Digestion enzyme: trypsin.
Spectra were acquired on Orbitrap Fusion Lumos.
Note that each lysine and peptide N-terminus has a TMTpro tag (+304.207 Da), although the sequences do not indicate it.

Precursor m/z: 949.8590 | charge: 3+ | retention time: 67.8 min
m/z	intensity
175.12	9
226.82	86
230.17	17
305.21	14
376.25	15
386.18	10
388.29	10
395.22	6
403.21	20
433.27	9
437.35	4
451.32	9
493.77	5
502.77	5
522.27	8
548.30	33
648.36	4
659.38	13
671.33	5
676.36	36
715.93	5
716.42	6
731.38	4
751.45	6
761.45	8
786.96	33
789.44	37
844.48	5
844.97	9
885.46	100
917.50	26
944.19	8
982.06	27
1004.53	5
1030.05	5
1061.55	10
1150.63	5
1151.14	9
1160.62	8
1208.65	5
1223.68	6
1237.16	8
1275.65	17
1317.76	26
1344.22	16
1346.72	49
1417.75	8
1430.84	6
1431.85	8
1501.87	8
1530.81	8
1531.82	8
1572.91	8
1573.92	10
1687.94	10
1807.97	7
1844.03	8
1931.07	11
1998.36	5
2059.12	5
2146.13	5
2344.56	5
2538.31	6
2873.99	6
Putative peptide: AGDQIQSGVDAAIKPGNTLPMR
Confidence: very high
Error: -0.6 ppm | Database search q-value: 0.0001 | Precursor neutral mass: 2846.555 Da | Residues whose order the peaks leave open: P15-G16, N17-L19, P20-M21
Fragment matches:
- y1, 175.12
- y3, 403.21
- y6, 731.38
- y8, 885.46
- y9, 1317.76
- y9²⁺, 659.38
- y10, 1430.84
- y10²⁺, 715.93
- y11, 1501.87
- y11²⁺, 751.45
- y12, 1572.91
- y12²⁺, 786.96
- y13, 1687.94
- y13²⁺, 844.48
- y15, 1844.03
- y16, 1931.07
- y17, 2059.12
- y19²⁺, 1150.63
- b1, 376.25
- b2, 433.27
- b3, 548.30
- b4, 676.36
- b5, 789.44
- b6, 917.50
- b7, 1004.53
- b8, 1061.55
- b9, 1160.62
- b10, 1275.65
- b13, 1530.81
- b14²⁺, 982.06
- y3-NH3, 386.18
- a4, 648.36
- a5, 761.45
- parent-NH3³⁺, 944.19
- intact tag, 305.21
- y10²⁺ M+1, 716.42
- y19²⁺ M+1, 1151.14
- y10 M+1, 1431.85
- b13 M+1, 1531.82
- y12 M+1, 1573.92